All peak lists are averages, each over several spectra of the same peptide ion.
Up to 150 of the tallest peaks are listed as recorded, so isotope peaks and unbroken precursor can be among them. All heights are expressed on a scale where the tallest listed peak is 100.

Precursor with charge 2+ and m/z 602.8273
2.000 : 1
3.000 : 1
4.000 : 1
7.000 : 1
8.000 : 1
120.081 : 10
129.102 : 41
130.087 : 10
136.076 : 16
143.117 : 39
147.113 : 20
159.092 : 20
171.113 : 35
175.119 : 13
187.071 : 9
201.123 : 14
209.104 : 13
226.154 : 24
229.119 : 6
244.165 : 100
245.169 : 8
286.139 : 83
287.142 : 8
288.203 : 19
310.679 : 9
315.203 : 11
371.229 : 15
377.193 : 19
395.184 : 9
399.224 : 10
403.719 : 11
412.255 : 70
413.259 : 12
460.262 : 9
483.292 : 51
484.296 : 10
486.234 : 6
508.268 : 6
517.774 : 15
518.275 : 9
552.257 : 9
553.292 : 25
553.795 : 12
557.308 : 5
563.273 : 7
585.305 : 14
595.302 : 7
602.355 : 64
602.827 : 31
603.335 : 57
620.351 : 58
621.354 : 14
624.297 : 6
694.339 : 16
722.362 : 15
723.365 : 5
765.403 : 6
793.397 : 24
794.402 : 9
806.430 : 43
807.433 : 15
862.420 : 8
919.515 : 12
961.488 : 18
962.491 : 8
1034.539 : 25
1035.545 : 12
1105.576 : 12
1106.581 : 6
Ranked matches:
1) VADLWHAPAPK (99%)
Modifications: none
Formula: C57H85N15O14
Matched intensity: 83%
Backbone bonds with an ion: 10 of 10
Stretches of unproven order: none
Peak identities: [(129.102, "y1-H2O"), (130.087, "y1-NH3"), (143.117, "a2"), (147.113, "y1"), (159.092, "immonium W"), (171.113, "b2"), (187.071, "internal-AD"), (201.123, "internal-DL-CO"), (209.104, "internal-HA"), (226.154, "y2-H2O"), (229.119, "internal-DL"), (244.165, "y2"), (245.169, "y2 iso1"), (286.139, "b3"), (287.142, "b3 iso1"), (310.679, "y6++"), (315.203, "y3"), (371.229, "a4"), (377.193, "internal-HAPA"), (395.184, "internal-WHA"), (399.224, "b4"), (403.719, "y7++"), (412.255, "y4"), (413.259, "y4 iso1"), (460.262, "y8++"), (483.292, "y5"), (484.296, "y5 iso1"), (486.234, "internal-ADLW"), (508.268, "internal-LWHA"), (517.774, "y9++"), (518.275, "y9++ iso1"), (552.257, "internal-DLWH"), (553.292, "y10++"), (553.795, "y10++ iso1"), (557.308, "a5"), (585.305, "b5"), (602.827, "precursor++"), (620.351, "y6"), (621.354, "y6 iso1"), (722.362, "b6"), (723.365, "b6 iso1"), (765.403, "a7"), (793.397, "b7"), (794.402, "b7 iso1"), (806.430, "y7"), (807.433, "y7 iso1"), (919.515, "y8"), (961.488, "b9"), (962.491, "b9 iso1"), (1034.539, "y9"), (1035.545, "y9 iso1"), (1105.576, "y10"), (1106.581, "y10 iso1")]

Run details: Species of origin: Escherichia coli. Which fragmentation method? HCD.